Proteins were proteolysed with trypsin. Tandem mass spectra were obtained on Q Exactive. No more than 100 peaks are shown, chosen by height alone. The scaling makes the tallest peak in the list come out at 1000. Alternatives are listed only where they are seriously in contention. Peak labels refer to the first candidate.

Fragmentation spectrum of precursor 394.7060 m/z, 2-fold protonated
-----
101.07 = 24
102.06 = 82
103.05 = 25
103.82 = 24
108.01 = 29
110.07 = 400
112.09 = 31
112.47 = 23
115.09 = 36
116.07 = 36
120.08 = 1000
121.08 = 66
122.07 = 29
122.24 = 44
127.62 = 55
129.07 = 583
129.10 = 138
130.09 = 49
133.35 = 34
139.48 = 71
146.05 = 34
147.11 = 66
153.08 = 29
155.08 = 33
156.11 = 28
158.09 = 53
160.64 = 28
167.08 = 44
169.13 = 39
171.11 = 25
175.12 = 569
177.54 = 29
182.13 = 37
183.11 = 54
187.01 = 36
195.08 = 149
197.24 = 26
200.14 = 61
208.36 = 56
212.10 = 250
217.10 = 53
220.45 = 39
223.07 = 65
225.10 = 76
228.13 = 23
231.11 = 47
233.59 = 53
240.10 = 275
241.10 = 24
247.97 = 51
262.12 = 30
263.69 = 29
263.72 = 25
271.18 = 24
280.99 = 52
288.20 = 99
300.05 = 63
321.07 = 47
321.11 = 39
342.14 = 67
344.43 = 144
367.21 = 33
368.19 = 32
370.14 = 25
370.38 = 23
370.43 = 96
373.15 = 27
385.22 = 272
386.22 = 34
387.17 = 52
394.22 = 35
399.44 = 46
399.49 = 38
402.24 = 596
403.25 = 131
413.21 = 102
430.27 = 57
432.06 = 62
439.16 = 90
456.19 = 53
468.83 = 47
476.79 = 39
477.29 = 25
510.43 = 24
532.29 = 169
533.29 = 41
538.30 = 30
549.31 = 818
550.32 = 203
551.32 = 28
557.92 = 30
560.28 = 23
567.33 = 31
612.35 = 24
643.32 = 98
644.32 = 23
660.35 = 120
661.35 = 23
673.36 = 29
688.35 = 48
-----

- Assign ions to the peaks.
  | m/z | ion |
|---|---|
| 175.12 | y1+ |
| 288.20 | y2+ |
| 402.24 | y3+ |
| 660.35 | y7+ |
| 387.17 | b5+ |
| 271.18 | y2-NH3+ |
| 385.22 | y3-NH3+ |
| 643.32 | y7-NH3+ |
| 225.10 | b3-H2O+ |
| 370.14 | b5-NH3+ |
| 101.07 | a1+ |
| 158.09 | a2+ |
| 112.09 | imm. R-NH3 |
| 386.22 | y3-NH3+ isotope |
| 403.25 | y3+ isotope |
| 644.32 | y7-NH3+ isotope |
| 661.35 | y7+ isotope |

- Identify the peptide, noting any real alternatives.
  QGGSGNIR, 0.95

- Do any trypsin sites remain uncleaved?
  No.